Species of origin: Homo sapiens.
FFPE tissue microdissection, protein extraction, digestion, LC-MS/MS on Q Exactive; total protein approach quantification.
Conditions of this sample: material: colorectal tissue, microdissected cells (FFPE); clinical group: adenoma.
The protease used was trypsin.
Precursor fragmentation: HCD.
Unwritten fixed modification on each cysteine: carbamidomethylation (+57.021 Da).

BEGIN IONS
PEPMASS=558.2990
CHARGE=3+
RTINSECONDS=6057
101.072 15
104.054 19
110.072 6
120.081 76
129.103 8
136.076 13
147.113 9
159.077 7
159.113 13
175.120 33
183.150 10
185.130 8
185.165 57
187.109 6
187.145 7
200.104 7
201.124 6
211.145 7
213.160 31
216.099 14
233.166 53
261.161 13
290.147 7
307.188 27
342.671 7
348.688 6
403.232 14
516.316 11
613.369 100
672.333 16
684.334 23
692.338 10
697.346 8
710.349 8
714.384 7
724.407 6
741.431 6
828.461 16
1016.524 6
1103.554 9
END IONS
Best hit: VIASAQSGMSQPLLDR
Estimated confidence: secure, 99%
Could also be: -
Modifications: none
Chemical formula: C70H121N21O24S
Theoretical neutral mass: 1671.8614 Da
Mass error: +8.2 ppm
Explained intensity: 59%
Backbone bonds with an ion: 11 of 15
From protein: Ephrin type-B receptor 3 (EPHB3, P54753)
Measured neutral mass: 1671.875 Da
Peak assignments:
mz,ion
101.072,immonium Q
104.054,immonium M
159.077,internal-AS
175.120,y1
183.150,internal-PL-CO
185.130,internal-IA
185.165,a2
200.104,internal-AQ
211.145,internal-PL
213.160,b2
216.099,internal-QS
290.147,y2
307.188,y5^2
403.232,y3
516.316,y4
613.369,y5
714.384,b8
724.407,y6-NH3
741.431,y6
828.461,y7
1016.524,y9
1103.554,y10